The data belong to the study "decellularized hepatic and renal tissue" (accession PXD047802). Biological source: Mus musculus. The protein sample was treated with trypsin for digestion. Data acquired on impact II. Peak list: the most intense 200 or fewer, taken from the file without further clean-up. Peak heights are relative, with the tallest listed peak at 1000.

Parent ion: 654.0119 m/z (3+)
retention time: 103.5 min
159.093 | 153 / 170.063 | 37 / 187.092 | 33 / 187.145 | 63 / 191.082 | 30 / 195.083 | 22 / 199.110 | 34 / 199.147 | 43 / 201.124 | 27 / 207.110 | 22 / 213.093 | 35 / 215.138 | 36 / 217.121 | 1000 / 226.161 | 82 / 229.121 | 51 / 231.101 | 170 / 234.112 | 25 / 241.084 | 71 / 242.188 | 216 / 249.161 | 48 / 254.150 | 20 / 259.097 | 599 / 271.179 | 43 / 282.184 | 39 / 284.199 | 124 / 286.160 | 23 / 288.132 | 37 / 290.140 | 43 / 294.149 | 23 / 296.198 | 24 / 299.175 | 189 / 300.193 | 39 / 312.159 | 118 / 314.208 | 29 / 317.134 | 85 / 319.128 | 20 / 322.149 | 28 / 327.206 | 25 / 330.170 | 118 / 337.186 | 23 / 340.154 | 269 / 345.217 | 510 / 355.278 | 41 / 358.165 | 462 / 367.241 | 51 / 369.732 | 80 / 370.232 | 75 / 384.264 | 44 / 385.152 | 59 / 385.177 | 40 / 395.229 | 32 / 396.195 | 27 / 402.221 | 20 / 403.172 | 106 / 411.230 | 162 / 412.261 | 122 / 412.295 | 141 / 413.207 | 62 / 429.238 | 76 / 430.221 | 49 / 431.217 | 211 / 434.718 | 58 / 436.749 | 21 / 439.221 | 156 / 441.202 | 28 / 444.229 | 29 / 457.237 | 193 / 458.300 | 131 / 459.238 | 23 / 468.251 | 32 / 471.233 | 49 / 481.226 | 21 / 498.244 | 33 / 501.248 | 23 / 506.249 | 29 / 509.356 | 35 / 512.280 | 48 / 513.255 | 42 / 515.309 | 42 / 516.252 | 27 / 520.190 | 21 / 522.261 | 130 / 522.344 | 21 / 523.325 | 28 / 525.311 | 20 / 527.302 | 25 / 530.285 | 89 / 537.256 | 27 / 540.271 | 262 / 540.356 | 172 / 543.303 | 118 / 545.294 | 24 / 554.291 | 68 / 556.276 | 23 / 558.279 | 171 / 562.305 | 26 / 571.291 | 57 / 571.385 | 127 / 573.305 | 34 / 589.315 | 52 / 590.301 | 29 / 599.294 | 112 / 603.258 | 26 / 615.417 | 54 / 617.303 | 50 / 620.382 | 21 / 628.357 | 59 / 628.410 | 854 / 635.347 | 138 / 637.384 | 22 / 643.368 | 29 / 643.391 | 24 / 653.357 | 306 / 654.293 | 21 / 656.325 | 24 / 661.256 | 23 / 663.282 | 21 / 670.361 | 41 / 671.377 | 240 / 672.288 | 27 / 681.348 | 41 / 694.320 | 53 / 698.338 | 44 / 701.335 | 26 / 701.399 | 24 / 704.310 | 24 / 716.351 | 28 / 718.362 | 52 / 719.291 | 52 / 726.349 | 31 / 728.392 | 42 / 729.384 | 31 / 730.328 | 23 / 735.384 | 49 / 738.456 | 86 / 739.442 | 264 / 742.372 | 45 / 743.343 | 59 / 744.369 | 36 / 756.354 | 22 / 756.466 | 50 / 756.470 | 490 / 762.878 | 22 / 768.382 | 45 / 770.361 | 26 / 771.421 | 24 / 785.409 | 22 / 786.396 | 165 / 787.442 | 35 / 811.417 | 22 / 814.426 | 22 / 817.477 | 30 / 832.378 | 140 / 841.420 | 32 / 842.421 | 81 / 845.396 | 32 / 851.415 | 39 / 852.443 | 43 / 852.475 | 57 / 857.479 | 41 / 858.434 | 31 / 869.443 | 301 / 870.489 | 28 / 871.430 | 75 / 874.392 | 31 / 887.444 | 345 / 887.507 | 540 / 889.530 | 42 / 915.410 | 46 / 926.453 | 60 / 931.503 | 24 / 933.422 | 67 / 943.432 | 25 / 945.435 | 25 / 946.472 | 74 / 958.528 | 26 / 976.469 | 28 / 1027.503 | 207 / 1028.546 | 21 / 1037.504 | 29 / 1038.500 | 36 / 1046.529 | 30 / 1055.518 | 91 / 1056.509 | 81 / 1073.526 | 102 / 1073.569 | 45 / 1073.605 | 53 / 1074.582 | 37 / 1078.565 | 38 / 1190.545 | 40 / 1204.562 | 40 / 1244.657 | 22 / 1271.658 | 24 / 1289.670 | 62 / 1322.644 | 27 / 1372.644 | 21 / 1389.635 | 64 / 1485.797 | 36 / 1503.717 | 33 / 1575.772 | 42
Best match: EEVVTIDTWMQGLLKPT
Assignment confidence: confident
Not ruled out: nothing close
PTMs: none | Chemical formula: C88H142N20O28S | Calculated mass: 1959.0023 Da | Error: +5.9 ppm | Intensity explained: 57% | Bond coverage: 14 of 16 | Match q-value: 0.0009 | Precursor neutral mass: 1959.014 Da | Peptide ends: one end was not made by the enzyme | Residues the ladder does not order: P16-T17
Peak identities:
159.09 → imm(W)
199.11 → y2-H2O
199.15 → internal VV
201.12 → internal VT
217.12 → y2
229.12 → internal EV
231.10 → a2
241.08 → b2-H2O
242.19 → internal LK
259.10 → b2
282.18 → internal VVT-H2O
284.20 → internal GLL
296.20 → internal VTI-H2O
299.18 → internal QGL
300.19 → internal VVT
314.21 → internal VTI
327.21 → y3-H2O
330.17 → a3
340.15 → b3-H2O
345.22 → y3
358.17 → b3
369.73 → y7-H2O++
370.23 → y7-H2O++ isotope
412.26 → internal QGLL
412.30 → internal GLLK
429.24 → a4
431.22 → internal TIDT
439.22 → b4-H2O
457.24 → b4
458.30 → y4
516.25 → internal IDTW
530.29 → a5
540.27 → b5-H2O
558.28 → b5
571.39 → y5
628.41 → y6
643.37 → a6
671.38 → b6
738.46 → y7-H2O
739.44 → y7-NH3
756.47 → y7
768.38 → b7-H2O
786.40 → b7
869.44 → b8-H2O
870.49 → y8-NH3
887.44 → b8
887.51 → y8
1055.52 → b9-H2O
1073.53 → b9
1073.57 → y9
1204.56 → b10
1271.66 → y11-H2O
1289.67 → y11
1372.64 → b12-NH3
1389.64 → b12
1485.80 → y13-H2O